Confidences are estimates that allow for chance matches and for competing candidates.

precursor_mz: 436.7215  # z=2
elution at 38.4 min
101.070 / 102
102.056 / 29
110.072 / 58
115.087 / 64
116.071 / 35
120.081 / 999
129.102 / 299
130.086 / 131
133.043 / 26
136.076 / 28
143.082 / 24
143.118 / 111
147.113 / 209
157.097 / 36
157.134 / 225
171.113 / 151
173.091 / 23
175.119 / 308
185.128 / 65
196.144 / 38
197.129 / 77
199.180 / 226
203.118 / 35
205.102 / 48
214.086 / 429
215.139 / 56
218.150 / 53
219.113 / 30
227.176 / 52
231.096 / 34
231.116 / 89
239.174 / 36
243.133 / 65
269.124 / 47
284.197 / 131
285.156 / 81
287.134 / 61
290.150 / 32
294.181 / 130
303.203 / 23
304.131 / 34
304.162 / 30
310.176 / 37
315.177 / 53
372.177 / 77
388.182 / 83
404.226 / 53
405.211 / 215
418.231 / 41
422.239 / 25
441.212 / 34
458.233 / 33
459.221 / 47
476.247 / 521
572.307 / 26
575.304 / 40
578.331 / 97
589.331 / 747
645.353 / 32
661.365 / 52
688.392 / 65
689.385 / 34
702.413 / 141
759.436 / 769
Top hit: AAFAAMYK (65%) / FM[Oxidation]GVQFK (15%)
The evidence is split between these peptides.
Measured neutral mass: 871.428 Da
Annotated peaks under the best match:
ion	m/z
a2	115.09
Imm-F	120.08
y1-H2O	129.10
y1-NH3	130.09
Imm-Y	136.08
b2	143.08
y1	147.11
b3	290.15
y2	310.18
y3	441.21

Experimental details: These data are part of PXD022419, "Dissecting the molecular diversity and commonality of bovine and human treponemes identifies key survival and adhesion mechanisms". Recorded for this sample: material: cell pellet. Peptides were produced with trypsin as the protease. MS used: Q Exactive.